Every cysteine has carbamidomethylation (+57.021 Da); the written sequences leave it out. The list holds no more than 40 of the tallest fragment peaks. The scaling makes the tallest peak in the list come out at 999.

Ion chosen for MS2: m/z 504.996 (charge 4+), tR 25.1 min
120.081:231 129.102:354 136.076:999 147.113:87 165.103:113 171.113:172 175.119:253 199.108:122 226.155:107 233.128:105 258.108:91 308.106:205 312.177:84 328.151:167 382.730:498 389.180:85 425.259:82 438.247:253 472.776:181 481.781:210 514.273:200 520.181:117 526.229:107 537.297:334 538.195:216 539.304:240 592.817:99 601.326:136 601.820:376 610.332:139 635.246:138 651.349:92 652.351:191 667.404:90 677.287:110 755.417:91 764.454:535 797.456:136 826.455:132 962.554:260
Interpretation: FCTEPYQEPTPKNLHR (confidence 99%)
Modified residues: only the fixed ones
Chemical formula: C89H133N25O27S
Calculated mass: 2015.9523 Da
Intensity explained: 75%
Order not shown by the fragments: F1-C2, T3-E4, Q7-E8, P9-T10
Ions assigned:
175.119,y1 +R
312.177,y2 +H
425.259,y3 +L
539.304,y4 +N
667.404,y5 +K
764.454,y6 +P
382.730,y6++
962.554,y8 +PT
481.781,y8++
610.332,y10++ +QE
308.106,b2 +FC
538.195,b4 +TE
635.246,b5 +P
472.776,y8-H2O++
537.297,y9-H2O++
601.326,y10-H2O++
601.820,y10-NH3++
520.181,b4-H2O
171.113,int. PT-CO
199.108,int. PT
226.155,int. PK
258.108,int. QE
328.151,int. TEP
389.180,int. PYQ
120.081,Imm-F
136.076,Imm-Y

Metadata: Experimental condition: run type: standard. These are HCD spectra. Material: synthetic peptides.